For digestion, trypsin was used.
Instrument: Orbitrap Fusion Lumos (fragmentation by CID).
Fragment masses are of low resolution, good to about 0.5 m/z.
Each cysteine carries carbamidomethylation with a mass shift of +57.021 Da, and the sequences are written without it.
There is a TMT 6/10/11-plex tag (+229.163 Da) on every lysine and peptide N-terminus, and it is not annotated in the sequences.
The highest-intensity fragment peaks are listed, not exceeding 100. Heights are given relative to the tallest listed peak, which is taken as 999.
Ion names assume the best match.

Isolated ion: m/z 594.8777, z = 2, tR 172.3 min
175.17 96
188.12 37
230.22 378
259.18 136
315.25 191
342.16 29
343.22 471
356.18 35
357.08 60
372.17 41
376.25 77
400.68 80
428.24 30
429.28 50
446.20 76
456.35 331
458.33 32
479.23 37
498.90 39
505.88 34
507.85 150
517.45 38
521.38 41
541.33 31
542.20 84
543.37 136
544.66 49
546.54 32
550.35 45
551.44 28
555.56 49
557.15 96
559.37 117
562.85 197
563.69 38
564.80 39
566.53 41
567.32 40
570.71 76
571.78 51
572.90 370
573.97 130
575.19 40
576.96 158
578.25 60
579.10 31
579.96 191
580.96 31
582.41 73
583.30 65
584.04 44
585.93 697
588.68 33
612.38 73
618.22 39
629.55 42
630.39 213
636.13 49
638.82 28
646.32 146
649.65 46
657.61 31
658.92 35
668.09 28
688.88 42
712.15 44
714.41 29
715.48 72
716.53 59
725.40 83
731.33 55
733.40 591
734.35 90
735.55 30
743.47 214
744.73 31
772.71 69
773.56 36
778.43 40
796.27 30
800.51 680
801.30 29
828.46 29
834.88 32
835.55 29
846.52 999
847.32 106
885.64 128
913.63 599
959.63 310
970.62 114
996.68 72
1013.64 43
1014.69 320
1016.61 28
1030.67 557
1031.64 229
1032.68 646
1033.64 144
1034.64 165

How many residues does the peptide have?
9 residues in total.

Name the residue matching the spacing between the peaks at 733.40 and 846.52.
Measured gap 113.12 versus residue mass 113.08: a match to leucine or isoleucine (L/I).

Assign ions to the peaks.
y1+ (175.17) | y4+ (446.20) | y5+ (559.37) | y6+ (646.32) | y7+ (733.40) | y8+ (846.52) | b1+ (343.22) | b2+ (456.35) | b3+ (543.37) | b4+ (630.39) | b5+ (743.47) | b6+ (800.51) | b7+ (913.63) | b8+ (1014.69) | y2-NH3+ (259.18) | y3-NH3+ (372.17) | y4-NH3+ (429.28) | y5-H2O+ (541.33) | y8-H2O+ (828.46) | b4-H2O+ (612.38) | b5-H2O+ (725.40) | b8-H2O+ (996.68) | a1+ (315.25) | a7+ (885.64) | p-H2O++ (585.93) | y7+ isotope (734.35) | y8+ isotope (847.32)

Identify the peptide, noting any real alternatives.
LLSSLGITR
Confidence in the match: 99%

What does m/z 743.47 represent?
m/z 743.47: b5+, the first 5 residues (LLSSL), charge 1+.

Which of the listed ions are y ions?
y1, y4, y5, y6, y7 and y8.

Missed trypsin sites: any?
No missed cleavages.